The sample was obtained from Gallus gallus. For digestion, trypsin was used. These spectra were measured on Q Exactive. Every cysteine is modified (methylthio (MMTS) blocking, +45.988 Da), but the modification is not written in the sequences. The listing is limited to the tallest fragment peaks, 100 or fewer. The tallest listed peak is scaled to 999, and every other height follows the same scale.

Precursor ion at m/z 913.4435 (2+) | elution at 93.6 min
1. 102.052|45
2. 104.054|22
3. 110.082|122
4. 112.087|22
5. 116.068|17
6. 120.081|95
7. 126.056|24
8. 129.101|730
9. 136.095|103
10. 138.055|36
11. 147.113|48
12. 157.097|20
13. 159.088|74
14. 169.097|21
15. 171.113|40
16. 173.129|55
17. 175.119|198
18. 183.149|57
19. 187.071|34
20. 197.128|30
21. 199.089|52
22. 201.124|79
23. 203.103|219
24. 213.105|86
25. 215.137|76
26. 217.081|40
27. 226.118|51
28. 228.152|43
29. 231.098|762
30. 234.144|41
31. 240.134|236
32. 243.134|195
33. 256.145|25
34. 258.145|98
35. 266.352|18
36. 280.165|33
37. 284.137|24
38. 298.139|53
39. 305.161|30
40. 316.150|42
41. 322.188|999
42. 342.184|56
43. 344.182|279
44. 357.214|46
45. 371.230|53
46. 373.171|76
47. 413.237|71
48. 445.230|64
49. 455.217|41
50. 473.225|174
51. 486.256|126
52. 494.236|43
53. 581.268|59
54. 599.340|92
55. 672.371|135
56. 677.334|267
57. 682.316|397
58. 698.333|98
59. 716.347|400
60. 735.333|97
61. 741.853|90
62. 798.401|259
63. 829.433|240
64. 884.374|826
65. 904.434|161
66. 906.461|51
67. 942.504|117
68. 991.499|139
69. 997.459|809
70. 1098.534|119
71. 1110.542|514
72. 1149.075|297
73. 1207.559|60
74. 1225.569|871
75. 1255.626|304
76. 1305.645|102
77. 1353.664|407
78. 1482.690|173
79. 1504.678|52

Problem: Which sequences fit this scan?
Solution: TELEKDIISDTSGDFR
Match probability: 99%

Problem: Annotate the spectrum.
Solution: 112.09 -> Imm-R-NH3; 120.08 -> Imm-F; 173.13 -> int(IS-CO); 175.12 -> y1; 201.12 -> int(IS); 203.10 -> a2; 215.14 -> int(EL-CO); 217.08 -> int(DT); 231.10 -> b2; 240.13 -> int(EK-H2O); 243.13 -> int(EL); 258.15 -> int(EK); 298.14 -> int(ISD-H2O); 305.16 -> y2-NH3; 316.15 -> int(ISD); 322.19 -> y2; 344.18 -> b3; 357.21 -> int(KDI); 371.23 -> int(LEK); 373.17 -> int(EKD); 445.23 -> a4; 455.22 -> b4-H2O; 473.23 -> b4; 486.26 -> int(LEKD); 494.24 -> y4; 581.27 -> y5; 677.33 -> y12++; 682.32 -> y6; 698.33 -> b6-H2O; 716.35 -> b6; 741.85 -> y13++; 798.40 -> y14++; 829.43 -> b7; 884.37 -> y8; 904.43 -> precursor-H2O++; 997.46 -> y9; 1110.54 -> y10; 1207.56 -> y11-H2O; 1225.57 -> y11; 1353.66 -> y12

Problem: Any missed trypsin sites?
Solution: 1 (after K5).

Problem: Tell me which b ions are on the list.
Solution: b2, b3, b4, b6 and b7.

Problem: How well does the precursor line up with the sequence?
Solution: Calculated m/z: 913.4443; error: -0.9 ppm.

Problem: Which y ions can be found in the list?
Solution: y1, y2, y4, y5, y6, y8, y9, y10, y11, y12, y13 and y14.